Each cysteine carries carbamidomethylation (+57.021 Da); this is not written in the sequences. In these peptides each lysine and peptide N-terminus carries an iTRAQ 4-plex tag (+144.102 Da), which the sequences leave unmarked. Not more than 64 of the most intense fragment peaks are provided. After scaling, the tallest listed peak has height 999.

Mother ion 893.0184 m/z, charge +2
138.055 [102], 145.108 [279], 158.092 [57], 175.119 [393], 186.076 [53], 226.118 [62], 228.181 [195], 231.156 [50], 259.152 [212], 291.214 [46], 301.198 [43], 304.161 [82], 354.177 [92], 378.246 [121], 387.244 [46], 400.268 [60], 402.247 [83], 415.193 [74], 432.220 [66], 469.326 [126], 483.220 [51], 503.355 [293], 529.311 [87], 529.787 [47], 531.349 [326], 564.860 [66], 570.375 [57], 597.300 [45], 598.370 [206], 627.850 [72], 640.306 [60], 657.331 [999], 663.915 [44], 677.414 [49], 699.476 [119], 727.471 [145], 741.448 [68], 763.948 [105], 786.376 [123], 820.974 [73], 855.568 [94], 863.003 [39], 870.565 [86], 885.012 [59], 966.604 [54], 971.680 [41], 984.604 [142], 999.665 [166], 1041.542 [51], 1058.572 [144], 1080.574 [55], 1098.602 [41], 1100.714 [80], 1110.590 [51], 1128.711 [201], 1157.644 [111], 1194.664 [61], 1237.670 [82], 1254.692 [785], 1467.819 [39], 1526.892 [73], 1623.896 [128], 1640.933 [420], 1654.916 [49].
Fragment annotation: 657.331 [y5] | 1254.692 [y9] | 175.119 [y1] | 531.349 [b2] | 503.355 [a2] | 145.108 [intact tag] | 259.152 [b1] | 598.370 [int(PVKE)] | 1128.711 [b6] | 999.665 [b5] | 727.471 [b4] | 1058.572 [y7] | 469.326 [int(KPV)] | 786.376 [y6] | 699.476 [a4] | 1157.644 [y8] | 763.948 [y10 2+] | 354.177 [int(PQQ)] | 402.247 [int(KE)] | 304.161 [y2] | 1237.670 [y9-NH3] | 1100.714 [a6] | 415.193 [y3-NH3] | 1526.892 [y10] | 627.850 [y9 2+] | 741.448 [b9 2+] | 564.860 [b6 2+] | 432.220 [y3] | 226.118 [int(PQ)] | 640.306 [y5-NH3] | 158.092 [y1-NH3] | 483.220 [int(EPQQ)] | 1041.542 [y7-NH3] | 231.156 [a1] | 677.414 [b8 2+] | 529.787 [y7 2+]
Proposed sequence: NKPVKEPQQER
Conf.: 99%
Formula: C69[13C]9H133N22[15N]3O22
Mass error: -2.7 ppm
Share of listed intensity explained: 72%
Backbone bonds with an ion: 9 of 10
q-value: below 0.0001
Protein match: Acrosin (Acr, P23578)
Location: 114-124
Taxon: Mus musculus
Observed mass: 1784.022 Da
Order not fixed by the main ion series: P7-Q8

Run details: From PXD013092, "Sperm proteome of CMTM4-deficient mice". Sample: Mus musculus. Recorded for this sample: material: sperm; itraq mix: Cmtm4 knockout and wild type. The proteins were cleaved with trypsin. Source instrument: Q Exactive.